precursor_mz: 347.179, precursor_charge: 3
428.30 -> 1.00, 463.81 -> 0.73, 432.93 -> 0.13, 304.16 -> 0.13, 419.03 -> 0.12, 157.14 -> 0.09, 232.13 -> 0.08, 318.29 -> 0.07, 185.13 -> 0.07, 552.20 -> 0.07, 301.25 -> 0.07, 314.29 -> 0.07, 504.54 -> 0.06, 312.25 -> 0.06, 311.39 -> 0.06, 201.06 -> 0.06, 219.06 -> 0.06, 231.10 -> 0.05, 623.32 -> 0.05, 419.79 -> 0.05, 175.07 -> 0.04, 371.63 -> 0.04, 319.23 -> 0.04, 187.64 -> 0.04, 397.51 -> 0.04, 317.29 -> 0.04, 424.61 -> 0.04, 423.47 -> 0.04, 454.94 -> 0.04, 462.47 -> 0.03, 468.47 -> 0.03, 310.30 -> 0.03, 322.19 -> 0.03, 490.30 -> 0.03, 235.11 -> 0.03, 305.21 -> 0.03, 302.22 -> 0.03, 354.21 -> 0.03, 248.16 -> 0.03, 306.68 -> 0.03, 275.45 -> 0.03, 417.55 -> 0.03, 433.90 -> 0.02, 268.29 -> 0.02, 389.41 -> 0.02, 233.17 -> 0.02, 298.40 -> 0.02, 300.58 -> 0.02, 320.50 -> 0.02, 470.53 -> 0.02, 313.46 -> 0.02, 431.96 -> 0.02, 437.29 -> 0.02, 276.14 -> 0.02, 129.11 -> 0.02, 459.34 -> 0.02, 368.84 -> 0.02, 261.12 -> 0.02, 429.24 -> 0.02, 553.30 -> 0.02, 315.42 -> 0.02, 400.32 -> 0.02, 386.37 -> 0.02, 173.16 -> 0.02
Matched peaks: 157.14 -> a2 or y1-H2O | 175.07 -> y1 | 185.13 -> b2 | 304.16 -> y2 | 419.03 -> y3 | 428.30 -> y7(2+) | 432.93 -> b8(2+) | 463.81 -> y8(2+) | 490.30 -> y4
Peptide call: LALDHADER
ID confidence: 0.99
Alternative assignments: -
Calculated mass: 1038.5094 Da; Order not fixed by the main ion series: L3-H5

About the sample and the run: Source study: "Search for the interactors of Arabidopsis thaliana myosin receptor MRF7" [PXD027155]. Sample origin: Arabidopsis thaliana. Experimental condition: strain: Col-0; material: whole seedlings; genotype: overexpression of GFP-ΔMRF7 (lacking DUF593); treatment: GFP-Trap pull-down; time: 2 weeks; medium: half-strength MS agar; extract: GFP-Trap co-immunoprecipitate, in-gel trypsin digest. The digest was prepared with trypsin. Note that the data were acquired on LTQ Orbitrap Velos with CID fragmentation. The fragment scans are low resolution (about ±0.5 m/z).